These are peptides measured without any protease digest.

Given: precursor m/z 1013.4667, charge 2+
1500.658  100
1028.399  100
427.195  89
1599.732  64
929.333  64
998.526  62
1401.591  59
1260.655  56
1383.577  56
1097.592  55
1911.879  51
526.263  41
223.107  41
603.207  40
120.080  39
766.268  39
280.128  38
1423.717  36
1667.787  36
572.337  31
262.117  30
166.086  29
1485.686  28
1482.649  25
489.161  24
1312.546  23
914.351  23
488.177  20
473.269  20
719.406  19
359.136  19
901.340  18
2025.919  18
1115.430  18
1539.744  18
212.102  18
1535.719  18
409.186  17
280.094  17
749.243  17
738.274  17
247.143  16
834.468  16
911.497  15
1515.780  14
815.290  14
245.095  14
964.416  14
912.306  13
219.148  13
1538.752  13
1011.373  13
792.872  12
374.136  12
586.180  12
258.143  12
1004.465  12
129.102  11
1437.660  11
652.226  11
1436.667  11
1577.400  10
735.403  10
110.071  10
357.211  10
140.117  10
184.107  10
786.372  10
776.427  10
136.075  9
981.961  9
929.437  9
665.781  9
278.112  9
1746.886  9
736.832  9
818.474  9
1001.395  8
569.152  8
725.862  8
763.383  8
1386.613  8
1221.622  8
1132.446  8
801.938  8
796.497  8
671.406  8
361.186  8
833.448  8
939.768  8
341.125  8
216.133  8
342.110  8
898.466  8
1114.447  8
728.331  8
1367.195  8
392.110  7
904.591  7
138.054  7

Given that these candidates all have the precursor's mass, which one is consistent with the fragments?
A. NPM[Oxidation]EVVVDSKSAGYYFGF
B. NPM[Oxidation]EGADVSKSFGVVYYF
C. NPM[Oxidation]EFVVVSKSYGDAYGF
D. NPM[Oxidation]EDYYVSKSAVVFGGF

The answer is NPM[Oxidation]EDYYVSKSAVVFGGF, option D. Number of matched b and y ions: 8 for A, 7 for B, 8 for C and 25 for D.

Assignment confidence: almost certain
Interpreted peaks: 166.086 [y1], 223.107 [y2], 280.128 [y3], 427.195 [y4], 526.263 [y5], 911.497 [y9], 998.526 [y10], 1097.592 [y11], 1260.655 [y12], 1423.717 [y13], 1538.752 [y14], 1667.787 [y15], 1911.879 [y17], 212.102 [b2], 359.136 [b3], 488.177 [b4], 603.207 [b5], 766.268 [b6], 929.333 [b7], 1028.399 [b8], 1115.430 [b9], 665.781 [b11++], 1401.591 [b12], 1500.658 [b13], 1599.732 [b14], 262.117 [y3-H2O], 409.186 [y4-H2O], 341.125 [b3-H2O], 342.110 [b3-NH3], 586.180 [b5-NH3], 749.243 [b6-NH3], 912.306 [b7-NH3], 1011.373 [b8-NH3], 1312.546 [b11-H2O], 1383.577 [b12-H2O], 1436.667 [b13-CH4SO], 1482.649 [b13-H2O], 184.107 [a2], 738.274 [a6], 901.340 [a7], 1004.465 [precursor-H2O++], 2025.919 [precursor], 216.133 [SK internal], 219.148 [VF-CO internal], 245.095 [PM[Oxidation] internal], 247.143 [VF internal], 258.143 [SAV internal], 357.211 [SAVV internal], 361.186 [VFGG internal], 374.136 [PM[Oxidation]E internal], 392.110 [M[Oxidation]ED internal], 489.161 [PM[Oxidation]ED internal], 652.226 [PM[Oxidation]EDY internal], 815.290 [PM[Oxidation]EDYY internal], 120.080 [immonium F], 136.075 [immonium Y], 1437.660 [b13-CH4SO isotope], 1539.744 [y14 isotope]